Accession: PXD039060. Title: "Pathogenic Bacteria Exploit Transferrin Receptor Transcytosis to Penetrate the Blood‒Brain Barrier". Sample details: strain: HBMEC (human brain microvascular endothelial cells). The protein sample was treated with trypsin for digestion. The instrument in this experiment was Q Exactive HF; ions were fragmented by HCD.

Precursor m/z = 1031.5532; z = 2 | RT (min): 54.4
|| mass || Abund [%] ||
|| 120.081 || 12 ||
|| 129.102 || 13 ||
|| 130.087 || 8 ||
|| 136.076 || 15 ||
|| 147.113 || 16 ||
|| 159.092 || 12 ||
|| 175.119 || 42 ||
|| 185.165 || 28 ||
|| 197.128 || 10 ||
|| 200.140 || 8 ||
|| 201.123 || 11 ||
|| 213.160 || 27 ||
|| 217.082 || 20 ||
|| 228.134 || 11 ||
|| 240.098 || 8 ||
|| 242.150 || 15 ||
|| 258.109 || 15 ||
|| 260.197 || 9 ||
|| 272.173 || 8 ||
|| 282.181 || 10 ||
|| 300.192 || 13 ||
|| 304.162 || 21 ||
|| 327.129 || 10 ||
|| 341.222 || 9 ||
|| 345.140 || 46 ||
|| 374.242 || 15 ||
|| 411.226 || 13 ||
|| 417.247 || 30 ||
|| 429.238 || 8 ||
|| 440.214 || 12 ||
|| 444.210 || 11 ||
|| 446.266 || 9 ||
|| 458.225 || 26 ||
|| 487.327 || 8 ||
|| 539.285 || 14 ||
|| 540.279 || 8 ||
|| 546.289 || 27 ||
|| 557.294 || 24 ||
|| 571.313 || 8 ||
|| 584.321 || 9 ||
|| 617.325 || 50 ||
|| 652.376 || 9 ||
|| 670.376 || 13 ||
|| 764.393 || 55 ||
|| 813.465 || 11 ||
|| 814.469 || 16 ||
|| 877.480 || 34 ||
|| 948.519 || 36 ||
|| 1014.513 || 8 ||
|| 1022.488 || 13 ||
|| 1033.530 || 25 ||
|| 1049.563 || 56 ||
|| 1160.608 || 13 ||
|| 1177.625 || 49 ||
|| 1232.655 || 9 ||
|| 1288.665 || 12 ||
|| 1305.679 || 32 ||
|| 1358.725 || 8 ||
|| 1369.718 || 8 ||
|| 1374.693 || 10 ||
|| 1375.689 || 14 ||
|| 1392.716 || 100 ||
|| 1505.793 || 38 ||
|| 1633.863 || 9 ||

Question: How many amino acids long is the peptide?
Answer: Peptide length = 18 residues.

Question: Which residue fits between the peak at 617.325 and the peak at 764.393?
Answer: Gap: 147.068 | Match: phenylalanine (F) | Residue mass: 147.068

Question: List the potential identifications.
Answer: VLSEQLSQQTALFAEIER, probability 0.99

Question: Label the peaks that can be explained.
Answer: 1392.716 (y12), 1049.563 (y9), 764.393 (y6), 617.325 (y5), 1177.625 (y10), 345.140 (SEQ internal), 175.119 (y1), 1505.793 (y13), 948.519 (y8), 877.480 (y7), 1305.679 (y11), 417.247 (y3), 185.165 (a2), 546.289 (y4), 213.160 (b2), 458.225 (LSEQ internal), 557.294 (b5), 304.162 (y2), 217.082 (SE internal), 242.150 (QL internal), 258.109 (EQ internal), 1375.689 (y12-NH3), 539.285 (b5-H2O), 1160.608 (y10-NH3), 411.226 (b4-H2O), 670.376 (b6), 300.192 (b3), 1288.665 (y11-NH3), 120.081 (imm F), 201.123 (LS internal), 327.129 (SEQ-H2O internal), 282.181 (b3-H2O), 1374.693 (y12-H2O), 1633.863 (y14), 429.238 (b4), 240.098 (EQ-H2O internal)

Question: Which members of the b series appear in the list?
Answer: b2, b3, b4, b5 and b6.